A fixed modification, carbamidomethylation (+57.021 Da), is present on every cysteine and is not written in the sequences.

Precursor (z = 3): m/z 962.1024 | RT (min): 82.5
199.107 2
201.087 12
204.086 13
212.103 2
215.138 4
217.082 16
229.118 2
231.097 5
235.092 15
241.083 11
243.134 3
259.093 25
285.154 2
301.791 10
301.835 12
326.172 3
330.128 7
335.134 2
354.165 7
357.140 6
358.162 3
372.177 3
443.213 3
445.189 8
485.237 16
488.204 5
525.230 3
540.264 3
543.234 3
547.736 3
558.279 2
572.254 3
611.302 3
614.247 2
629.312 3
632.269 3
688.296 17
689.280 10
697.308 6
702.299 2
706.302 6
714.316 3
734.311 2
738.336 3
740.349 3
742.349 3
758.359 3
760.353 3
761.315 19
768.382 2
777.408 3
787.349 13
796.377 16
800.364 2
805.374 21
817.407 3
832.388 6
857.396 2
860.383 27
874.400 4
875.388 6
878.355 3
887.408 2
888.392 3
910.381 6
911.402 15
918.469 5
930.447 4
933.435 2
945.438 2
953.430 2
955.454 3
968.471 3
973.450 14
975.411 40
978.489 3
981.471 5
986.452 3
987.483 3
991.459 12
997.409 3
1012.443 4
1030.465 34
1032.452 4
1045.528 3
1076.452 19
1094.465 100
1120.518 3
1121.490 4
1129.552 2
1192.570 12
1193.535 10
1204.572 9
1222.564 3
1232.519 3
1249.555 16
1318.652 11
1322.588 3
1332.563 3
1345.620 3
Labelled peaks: 201.087: AE internal, 215.138: EI-CO internal, 217.082: y2-H2O, 229.118: VE internal, 231.097: a2, 235.092: y2, 241.083: b2-H2O, 243.134: EI internal, 259.093: b2, 285.154: IGN internal, 326.172: EVP internal, 330.128: AEE internal, 335.134: GNY internal, 354.165: b3-H2O, 357.140: PSGD internal, 358.162: VEE internal, 372.177: b3, 443.213: EELA internal, 445.189: y4-H2O, 485.237: PSGDK internal, 525.230: b5-H2O, 543.234: b5, 547.736: y10++, 632.269: PSGDKM[+15.9949] internal, 688.296: b6-H2O, 689.280: b6-NH3, 706.302: b6, 738.336: y6, 787.349: b7-H2O, 805.374: b7, 874.400: b8-H2O, 875.388: b8-NH3, 910.381: y8, 973.450: b9-H2O, 991.459: b9, 997.409: y9, 1030.465: y10-CH4SO, 1076.452: y10-H2O, 1094.465: y10, 1120.518: b10, 1193.535: y11, 1232.519: b11-NH3, 1249.555: b11, 1322.588: y12, 1345.620: b12-NH3
Candidate peptides:
- EEIGNYVSVEELAEEVPSGDKM[+15.9949]EVDT [almost certain, 99%]
PTMs: oxidation on M22; Elemental formula: C121H190N28O51S; Precursor error: -0.1 ppm; Share of listed intensity explained: 59%; Bond coverage: 15 of 25; From protein: proteasome endopeptidase complex (SMACR_04903, A0A8S8ZRG3); Residues: 249-274; Organism: Sordaria macrospora; Order not fixed by the main ion series: G4-N5, S8-V9, L12-E14, G19-D20, K21-V24, D25-T26

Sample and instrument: Sample: Sordaria macrospora. Sample details: strain: R19027 (wild type); genotype: wild type; genome: PRJNA391581; material: mycelium; time: 7 days; medium: BMM liquid medium; method: trypsin digestion, pH 8. Proteolysis was carried out with trypsin.